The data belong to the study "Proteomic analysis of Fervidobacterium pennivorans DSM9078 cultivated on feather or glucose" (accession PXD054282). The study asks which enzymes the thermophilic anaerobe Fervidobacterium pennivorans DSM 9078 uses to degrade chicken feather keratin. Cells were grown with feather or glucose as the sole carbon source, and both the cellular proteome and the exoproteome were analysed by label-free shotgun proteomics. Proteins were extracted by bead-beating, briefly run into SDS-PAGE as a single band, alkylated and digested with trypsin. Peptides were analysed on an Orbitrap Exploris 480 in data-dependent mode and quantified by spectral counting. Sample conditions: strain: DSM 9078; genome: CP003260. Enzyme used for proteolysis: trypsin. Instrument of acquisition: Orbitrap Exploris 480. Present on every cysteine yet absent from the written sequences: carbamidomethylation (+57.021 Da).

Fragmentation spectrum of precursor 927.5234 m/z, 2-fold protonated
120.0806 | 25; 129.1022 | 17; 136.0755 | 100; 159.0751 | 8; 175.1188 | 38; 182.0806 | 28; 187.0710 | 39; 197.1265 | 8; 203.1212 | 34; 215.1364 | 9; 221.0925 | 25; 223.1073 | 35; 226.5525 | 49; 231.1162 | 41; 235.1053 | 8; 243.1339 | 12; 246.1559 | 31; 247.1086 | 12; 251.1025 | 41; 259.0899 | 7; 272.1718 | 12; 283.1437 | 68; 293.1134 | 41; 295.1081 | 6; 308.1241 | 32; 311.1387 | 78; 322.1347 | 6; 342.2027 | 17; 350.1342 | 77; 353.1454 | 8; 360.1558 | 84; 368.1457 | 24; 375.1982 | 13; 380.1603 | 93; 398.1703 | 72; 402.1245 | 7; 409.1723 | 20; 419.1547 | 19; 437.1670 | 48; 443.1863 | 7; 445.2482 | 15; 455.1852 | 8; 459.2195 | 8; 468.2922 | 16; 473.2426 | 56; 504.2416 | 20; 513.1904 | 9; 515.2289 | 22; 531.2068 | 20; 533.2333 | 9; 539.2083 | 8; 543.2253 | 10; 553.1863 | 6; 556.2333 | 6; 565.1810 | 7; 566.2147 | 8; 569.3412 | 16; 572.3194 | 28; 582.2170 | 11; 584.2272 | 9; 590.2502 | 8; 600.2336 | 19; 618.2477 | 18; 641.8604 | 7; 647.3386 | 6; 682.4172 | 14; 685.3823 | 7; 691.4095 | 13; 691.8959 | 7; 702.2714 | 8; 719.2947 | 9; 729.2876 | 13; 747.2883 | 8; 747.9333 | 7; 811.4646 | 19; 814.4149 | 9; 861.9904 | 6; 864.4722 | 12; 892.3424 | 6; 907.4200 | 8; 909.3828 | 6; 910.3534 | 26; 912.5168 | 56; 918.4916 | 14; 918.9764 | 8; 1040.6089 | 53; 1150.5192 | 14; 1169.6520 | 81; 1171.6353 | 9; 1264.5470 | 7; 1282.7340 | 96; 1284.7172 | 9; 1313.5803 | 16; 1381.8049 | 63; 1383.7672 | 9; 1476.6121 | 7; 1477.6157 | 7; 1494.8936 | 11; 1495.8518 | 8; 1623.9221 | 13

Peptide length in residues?
It has 16 residues.

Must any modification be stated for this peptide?
No modifications to list.

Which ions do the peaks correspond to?
* 175.1188 = y1+ +R
* 272.1718 = y2+ +P
* 468.2922 = y4+ +PV
* 569.3412 = y5+ +T
* 682.4172 = y6+ +I
* 811.4646 = y7+ +E
* 912.5168 = y8+ +T
* 1040.6089 = y9+ +K
* 1169.6520 = y10+ +E
* 1282.7340 = y11+ +I
* 641.8604 = y11++
* 1381.8049 = y12+ +V
* 691.4095 = y12++
* 1494.8936 = y13+ +I
* 1623.9221 = y14+ +E
* 861.9904 = y15++ +V
* 231.1162 = b2+ +MV
* 360.1558 = b3+ +E
* 473.2426 = b4+ +I
* 572.3194 = b5+ +V
* 685.3823 = b6+ +I
* 203.1212 = a2+
* 445.2482 = a4+
* 342.2027 = int(VEI)

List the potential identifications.
MVEIVIEKTEITPVPR
Estimated confidence: high, 99%

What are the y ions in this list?
y1, y2, y4, y5, y6, y7, y8, y9, y10, y11, y12, y13, y14 and y15.

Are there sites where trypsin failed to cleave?
No cut occurred after K8, so the count is 1.